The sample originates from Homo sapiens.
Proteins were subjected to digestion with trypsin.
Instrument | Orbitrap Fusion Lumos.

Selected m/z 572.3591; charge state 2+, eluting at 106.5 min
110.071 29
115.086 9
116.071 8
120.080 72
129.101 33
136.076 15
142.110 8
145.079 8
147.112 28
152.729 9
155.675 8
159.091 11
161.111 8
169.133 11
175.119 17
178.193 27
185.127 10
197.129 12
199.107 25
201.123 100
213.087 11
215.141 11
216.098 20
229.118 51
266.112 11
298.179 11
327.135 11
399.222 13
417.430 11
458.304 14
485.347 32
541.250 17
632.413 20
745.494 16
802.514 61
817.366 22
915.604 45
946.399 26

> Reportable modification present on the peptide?
The answer is no.

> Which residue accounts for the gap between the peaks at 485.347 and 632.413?
It works out to 147.066, which fits phenylalanine (F) (residue mass 147.068).

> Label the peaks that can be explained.
147.112 is y_1, 485.347 is y_4, 632.413 is y_5, 745.494 is y_6, 802.514 is y_7, 915.604 is y_8, 458.304 is y_8²⁺, 229.118 is b_2, 399.222 is b_4, 129.101 is y_1-H2O, 201.123 is a_2, 120.080 is Imm-F

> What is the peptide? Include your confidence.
{"DILGIFPIKK": 0.99}

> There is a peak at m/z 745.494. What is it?
The ion at m/z 745.494 is y_6, corresponding to the last 6 residues (IFPIKK), charge 1+.

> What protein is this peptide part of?
Very-long-chain (3R)-3-hydroxyacyl-CoA dehydratase 4 (HACD4, Q5VWC8), residues 220 to 229.